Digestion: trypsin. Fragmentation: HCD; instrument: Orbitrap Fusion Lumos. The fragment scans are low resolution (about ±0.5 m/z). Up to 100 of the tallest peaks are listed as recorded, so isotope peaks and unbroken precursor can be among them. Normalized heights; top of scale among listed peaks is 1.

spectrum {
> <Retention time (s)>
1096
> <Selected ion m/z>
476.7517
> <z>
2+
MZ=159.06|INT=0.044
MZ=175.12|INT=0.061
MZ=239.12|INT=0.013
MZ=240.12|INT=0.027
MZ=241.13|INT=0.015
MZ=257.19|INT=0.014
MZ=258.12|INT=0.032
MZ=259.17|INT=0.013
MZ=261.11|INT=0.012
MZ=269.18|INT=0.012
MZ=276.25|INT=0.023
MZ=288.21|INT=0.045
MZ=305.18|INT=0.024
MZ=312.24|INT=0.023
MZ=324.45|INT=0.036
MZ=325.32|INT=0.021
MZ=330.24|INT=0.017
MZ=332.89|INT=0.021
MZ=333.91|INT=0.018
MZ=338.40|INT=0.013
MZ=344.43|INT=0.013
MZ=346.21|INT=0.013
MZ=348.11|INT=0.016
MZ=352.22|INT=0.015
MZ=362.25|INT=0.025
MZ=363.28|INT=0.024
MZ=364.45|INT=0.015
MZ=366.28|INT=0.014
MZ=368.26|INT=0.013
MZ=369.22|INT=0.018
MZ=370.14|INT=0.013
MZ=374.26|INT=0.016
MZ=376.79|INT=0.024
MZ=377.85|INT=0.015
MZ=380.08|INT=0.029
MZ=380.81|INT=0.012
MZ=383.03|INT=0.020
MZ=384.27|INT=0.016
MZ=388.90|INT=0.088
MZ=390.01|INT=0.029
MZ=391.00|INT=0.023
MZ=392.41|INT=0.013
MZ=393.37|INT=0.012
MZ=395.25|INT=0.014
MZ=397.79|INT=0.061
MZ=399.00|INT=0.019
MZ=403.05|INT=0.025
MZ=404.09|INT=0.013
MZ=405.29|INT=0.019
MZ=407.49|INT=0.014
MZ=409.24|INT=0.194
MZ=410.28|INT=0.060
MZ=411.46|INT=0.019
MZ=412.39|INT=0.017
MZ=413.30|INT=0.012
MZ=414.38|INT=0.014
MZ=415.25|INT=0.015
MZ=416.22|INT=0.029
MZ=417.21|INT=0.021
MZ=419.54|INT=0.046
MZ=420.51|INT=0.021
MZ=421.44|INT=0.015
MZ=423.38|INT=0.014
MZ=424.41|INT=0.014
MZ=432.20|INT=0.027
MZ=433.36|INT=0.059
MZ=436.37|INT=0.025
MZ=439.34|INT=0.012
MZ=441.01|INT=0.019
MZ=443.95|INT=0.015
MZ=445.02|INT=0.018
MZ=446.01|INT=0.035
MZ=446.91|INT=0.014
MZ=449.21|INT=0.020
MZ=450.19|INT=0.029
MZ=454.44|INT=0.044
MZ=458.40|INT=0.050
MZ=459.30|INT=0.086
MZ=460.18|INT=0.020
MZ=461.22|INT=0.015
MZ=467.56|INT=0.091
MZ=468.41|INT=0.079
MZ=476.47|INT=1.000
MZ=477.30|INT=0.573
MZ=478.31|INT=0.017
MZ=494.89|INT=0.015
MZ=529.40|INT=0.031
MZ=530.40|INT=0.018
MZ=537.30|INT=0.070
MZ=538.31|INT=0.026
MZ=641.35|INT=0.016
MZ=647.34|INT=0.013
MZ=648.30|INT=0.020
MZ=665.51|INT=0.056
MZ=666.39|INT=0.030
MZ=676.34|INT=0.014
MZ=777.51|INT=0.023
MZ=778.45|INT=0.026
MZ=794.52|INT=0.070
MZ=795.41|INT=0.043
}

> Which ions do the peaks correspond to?
175.12: y1
312.24: y2
409.24: y3
537.30: y4
269.18: y4++
665.51: y5
794.52: y6
397.79: y6++
433.36: y7++
159.06: b2
288.21: b3
416.22: b4
641.35: b6
778.45: b7
647.34: y5-H2O
467.56: precursor-H2O++
410.28: y3 iso1
538.31: y4 iso1
666.39: y5 iso1
795.41: y6 iso1

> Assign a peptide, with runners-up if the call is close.
SAEQKPHR
P(correct): 0.99

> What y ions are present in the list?
y1, y2, y3, y4, y5, y6 and y7.

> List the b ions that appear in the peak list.
b2, b3, b4, b6 and b7.

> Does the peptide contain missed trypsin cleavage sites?
Zero missed sites.

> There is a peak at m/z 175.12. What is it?
The annotation at m/z 175.12 is y1, which stands for the last residue (R), charge 1+.